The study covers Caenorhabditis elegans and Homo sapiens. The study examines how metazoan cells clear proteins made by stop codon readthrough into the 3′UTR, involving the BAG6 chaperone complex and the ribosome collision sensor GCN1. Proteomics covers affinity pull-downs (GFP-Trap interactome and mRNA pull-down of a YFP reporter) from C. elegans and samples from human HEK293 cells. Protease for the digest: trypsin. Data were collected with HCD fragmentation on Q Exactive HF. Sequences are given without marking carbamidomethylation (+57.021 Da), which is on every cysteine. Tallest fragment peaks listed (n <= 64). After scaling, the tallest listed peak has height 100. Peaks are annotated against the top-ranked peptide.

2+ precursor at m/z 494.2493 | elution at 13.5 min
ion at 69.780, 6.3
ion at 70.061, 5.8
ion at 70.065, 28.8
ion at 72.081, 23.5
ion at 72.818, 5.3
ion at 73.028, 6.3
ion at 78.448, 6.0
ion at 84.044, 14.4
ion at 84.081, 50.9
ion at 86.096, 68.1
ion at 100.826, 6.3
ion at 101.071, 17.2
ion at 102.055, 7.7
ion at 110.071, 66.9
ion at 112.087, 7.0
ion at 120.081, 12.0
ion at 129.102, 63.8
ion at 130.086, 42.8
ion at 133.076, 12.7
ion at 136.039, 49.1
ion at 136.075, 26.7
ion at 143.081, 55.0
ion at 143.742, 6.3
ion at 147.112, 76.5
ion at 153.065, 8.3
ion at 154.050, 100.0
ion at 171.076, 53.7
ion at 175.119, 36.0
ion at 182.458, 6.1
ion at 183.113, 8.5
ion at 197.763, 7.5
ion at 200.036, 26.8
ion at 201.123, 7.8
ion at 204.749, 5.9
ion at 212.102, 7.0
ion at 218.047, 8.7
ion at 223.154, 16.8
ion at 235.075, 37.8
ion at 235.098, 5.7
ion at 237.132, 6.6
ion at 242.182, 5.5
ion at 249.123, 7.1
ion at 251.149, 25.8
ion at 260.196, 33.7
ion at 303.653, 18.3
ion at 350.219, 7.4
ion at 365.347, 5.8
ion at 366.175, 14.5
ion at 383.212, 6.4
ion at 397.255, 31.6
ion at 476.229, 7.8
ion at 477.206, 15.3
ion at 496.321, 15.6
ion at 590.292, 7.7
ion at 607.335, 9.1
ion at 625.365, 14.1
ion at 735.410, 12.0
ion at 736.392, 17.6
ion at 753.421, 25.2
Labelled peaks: y1 = 147.112, y2 = 260.196, y3 = 397.255, y4 = 496.321, y5 = 625.365, y6 = 753.421, b2 = 235.075, y1-H2O = 129.102, y1-NH3 = 130.086, y6-H2O = 735.410, y6-NH3 = 736.392, b2-CH4SO = 171.076, internal-VHI = 350.219, internal-EVH = 366.175, Imm-V = 72.081, Imm-E-H2O = 84.044, Imm-K-NH3 = 84.081, Imm-L/I = 86.096, Imm-Q = 101.071, Imm-E = 102.055, Imm-H = 110.071
Best candidate: SM[Oxidation]QEVHIK - 99%
Formula: C41H70N12O14S
Mass error: -1.5 ppm
Share of listed intensity explained: 54%
Bonds covered: 6 of 7
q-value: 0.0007
Protein: Zinc finger CCCH domain-containing protein 11A (ZC3H11A, O75152)
Residues: 465-472
Residues the ladder does not order: S1-M2